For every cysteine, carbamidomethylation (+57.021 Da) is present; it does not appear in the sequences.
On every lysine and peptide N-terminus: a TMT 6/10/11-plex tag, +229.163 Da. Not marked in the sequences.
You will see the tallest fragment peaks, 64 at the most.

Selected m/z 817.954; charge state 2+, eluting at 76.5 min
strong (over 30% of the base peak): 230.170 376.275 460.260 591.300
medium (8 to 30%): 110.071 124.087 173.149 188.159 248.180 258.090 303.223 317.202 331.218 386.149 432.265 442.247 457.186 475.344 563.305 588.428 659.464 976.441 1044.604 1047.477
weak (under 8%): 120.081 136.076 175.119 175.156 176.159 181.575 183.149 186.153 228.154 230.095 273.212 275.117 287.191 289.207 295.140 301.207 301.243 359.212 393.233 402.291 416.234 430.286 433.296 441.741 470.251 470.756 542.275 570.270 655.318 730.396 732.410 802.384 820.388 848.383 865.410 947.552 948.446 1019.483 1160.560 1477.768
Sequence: TEMPCQALVK (confidence 0.99)
Molecular formula: C65[13C]8H125N15[15N]2O20S2; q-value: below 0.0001; Source protein: Cytoskeleton-associated protein 5 (Ckap5, A2AGT5); Residues: 633-642
Assignments: 230.10 is int. PC-CO; 230.17 is cleaved tag; 258.09 is int. PC; 303.22 is a1; 331.22 is b1; 376.28 is y1; 386.15 is int. PCQ; 432.27 is a2; 442.25 is b2-H2O; 457.19 is int. PCQA; 460.26 is b2; 475.34 is y2; 563.31 is a3; 570.27 is int. PCQAL; 588.43 is y3; 591.30 is b3; 659.46 is y4; 820.39 is a5; 848.38 is b5; 947.55 is y6; 948.45 is a6; 976.44 is b6; 1019.48 is a7; 1044.60 is y7; 1047.48 is b7; 1160.56 is b8

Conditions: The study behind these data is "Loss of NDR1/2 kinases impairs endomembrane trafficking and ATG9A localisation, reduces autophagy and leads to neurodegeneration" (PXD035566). Species of origin: Mus musculus. Experimental condition: strain: C57BL/6J background; material: hippocampus; time: postnatal day 20; extract: total proteome (phospho-enrichment flow-through), high-pH reversed-phase fraction; tmt mix: 5 control and 5 Ndr1/2 double knockout hippocampi; fraction: high-pH fraction 4. Protease for the digest: trypsin. Which instrument and fragmentation? Orbitrap Eclipse and HCD.